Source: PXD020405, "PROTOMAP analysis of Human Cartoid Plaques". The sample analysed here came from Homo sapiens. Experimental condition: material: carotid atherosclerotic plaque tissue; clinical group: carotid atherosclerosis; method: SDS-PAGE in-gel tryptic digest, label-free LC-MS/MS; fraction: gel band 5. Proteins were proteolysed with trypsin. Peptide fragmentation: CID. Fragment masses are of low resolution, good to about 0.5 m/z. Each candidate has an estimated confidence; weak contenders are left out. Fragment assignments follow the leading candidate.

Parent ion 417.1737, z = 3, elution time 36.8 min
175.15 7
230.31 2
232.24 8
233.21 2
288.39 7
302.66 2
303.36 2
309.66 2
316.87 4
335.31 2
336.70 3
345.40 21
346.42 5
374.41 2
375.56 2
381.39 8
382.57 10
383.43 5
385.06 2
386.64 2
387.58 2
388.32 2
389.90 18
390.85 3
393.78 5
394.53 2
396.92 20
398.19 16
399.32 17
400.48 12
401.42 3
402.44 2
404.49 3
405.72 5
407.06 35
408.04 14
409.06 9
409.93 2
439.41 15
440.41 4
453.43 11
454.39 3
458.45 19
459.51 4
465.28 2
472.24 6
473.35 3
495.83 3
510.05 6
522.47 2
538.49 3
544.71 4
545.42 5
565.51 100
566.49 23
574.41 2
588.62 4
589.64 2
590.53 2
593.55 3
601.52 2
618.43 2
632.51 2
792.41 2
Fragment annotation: 345.40 is y3, 396.92 is b5^2+, 458.45 is y4 or y7^2+, 389.90 is y6^2+, 453.43 is b6^2+, 232.24 is y2, 175.15 is y1, 472.24 is b3, 618.43 is y5
Putative peptide: C(pam)C(cam)HC(cam)C(cam)LLGR - 90%
Modified residues: propionamide on C1, carbamidomethylation on C2, carbamidomethylation on C4 and carbamidomethylation on C5
Precursor mass error: +0.7 ppm
Intensity explained: 22%
Bond coverage: 6 of 8
From protein: Fibulin-1 (FBLN1, P23142)
Position in protein: 109-117